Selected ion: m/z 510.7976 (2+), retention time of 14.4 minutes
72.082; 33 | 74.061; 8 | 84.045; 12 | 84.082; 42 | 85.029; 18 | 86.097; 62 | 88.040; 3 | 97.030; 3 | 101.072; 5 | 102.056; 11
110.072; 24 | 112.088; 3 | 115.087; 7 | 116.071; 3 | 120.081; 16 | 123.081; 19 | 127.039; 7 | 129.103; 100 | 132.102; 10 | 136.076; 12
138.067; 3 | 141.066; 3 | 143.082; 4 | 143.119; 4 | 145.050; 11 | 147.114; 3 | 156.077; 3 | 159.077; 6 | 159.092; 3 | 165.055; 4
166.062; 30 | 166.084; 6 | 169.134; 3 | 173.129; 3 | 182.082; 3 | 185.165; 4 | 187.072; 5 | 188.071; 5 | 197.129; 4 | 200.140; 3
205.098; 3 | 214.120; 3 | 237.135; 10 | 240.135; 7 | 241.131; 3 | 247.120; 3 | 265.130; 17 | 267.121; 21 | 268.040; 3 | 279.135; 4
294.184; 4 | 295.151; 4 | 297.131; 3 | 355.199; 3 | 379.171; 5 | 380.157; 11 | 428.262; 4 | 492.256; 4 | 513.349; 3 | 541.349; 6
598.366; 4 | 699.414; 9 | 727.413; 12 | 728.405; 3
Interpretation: TRGIIGEKF
P(correct): 75%
Fragment matches:
* 166.084 = y_1
* 294.184 = y_2
* 428.262 = b_4
* 541.349 = b_5
* 598.366 = b_6
* 727.413 = b_7
* 241.131 = b_2-NH3
* 355.199 = b_7-H2O++
* 74.061 = a_1
* 513.349 = a_5
* 699.414 = a_7
* 84.045 = Imm-E-H2O
* 84.082 = Imm-K-NH3
* 86.097 = Imm-L/I
* 102.056 = Imm-E
* 112.088 = Imm-R-NH3
* 120.081 = Imm-F

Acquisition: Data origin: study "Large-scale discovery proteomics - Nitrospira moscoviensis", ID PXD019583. Biological source: Nitrospira moscoviensis. Sample details: strain: M-1; genome: NZ_CP011801.1; material: cells; medium: NOB mineral salts medium with nitrite; setting: membrane bioreactor, steady state; extract: membrane protein fraction (DDM solubilised). Proteins were proteolysed with chymotrypsin. The peptides were measured on Q Exactive.